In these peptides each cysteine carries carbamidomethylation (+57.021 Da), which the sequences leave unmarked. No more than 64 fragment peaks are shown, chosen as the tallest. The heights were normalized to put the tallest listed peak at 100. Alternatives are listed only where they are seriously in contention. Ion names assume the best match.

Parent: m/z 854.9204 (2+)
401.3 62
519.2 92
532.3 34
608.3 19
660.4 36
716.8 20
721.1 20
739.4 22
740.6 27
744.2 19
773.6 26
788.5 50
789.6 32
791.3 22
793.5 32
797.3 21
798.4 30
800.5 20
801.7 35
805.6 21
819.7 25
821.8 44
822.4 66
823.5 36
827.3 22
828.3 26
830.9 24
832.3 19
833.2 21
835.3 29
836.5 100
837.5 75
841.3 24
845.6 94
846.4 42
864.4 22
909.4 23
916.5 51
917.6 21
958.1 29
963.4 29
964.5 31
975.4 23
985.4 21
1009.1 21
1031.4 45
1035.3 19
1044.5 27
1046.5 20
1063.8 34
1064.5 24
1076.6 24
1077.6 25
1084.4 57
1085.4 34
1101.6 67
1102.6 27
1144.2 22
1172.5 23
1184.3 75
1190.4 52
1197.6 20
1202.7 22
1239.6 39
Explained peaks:
ion	m/z
y3	401.3
y4	532.3
b5	608.3
y5	660.4
y13^2	773.6
y6	788.5
y6 M+1	789.6
b7	793.5
precursor-H2O^2	845.6
y7	916.5
y7 M+1	917.6
b9-H2O	1031.4
y8	1044.5
y9	1101.6
y9 M+1	1102.6
y10	1202.7
First choice: YLDDTGQQQQMIIR (99%)
Mods: none
Precursor error: +0.7 ppm
Bonds covered: 9 of 13

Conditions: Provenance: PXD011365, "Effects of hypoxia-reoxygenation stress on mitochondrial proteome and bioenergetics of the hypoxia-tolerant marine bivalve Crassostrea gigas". Organism(s): Magallana gigas. Protein cleavage by trypsin. Low-resolution MS/MS; allow 0.5 m/z on fragment masses.